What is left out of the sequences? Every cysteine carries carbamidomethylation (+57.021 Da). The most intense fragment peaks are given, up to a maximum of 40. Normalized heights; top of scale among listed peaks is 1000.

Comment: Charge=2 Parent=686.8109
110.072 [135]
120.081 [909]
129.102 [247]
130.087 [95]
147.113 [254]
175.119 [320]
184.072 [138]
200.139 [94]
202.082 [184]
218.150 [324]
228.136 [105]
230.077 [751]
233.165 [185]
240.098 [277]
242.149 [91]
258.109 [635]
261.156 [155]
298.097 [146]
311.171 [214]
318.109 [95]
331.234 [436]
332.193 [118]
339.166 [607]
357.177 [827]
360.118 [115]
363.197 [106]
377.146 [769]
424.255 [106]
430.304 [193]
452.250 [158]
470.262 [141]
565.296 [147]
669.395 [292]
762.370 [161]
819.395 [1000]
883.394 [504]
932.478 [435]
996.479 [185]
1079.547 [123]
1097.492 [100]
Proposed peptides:
1. NDFLGNM(ox)TTTSR (99%)
Molecular formula: C55H89N17O22S
Theoretical neutral mass: 1371.6089 Da
Matched intensity: 48%
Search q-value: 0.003
Residues the ladder does not order: N1-D2, G5-M7, T10-S11
Labelled peaks:
120.081  imm F
175.119  y1
202.082  a2
230.077  b2
360.118  b3-NH3
363.197  y3
377.146  b3
565.296  y5
762.370  y7-CH4SO
819.395  y8-CH4SO
883.394  y8
932.478  y9-CH4SO
996.479  y9
1079.547  y10-CH4SO

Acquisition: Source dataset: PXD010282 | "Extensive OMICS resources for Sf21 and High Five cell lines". The study's record names Spodoptera frugiperda and Trichoplusia ni. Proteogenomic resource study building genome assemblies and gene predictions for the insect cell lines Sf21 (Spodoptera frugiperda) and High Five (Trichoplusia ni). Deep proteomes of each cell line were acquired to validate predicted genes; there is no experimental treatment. Conditions of this sample: strain: Sf21; material: cells; extract: tryptic peptides, high pH reversed-phase prefractionated; method: MaxQuant Andromeda peak list, HCD FTMS. Enzymatic digestion was performed using trypsin. Note that fragments of known charge are reported as if singly charged.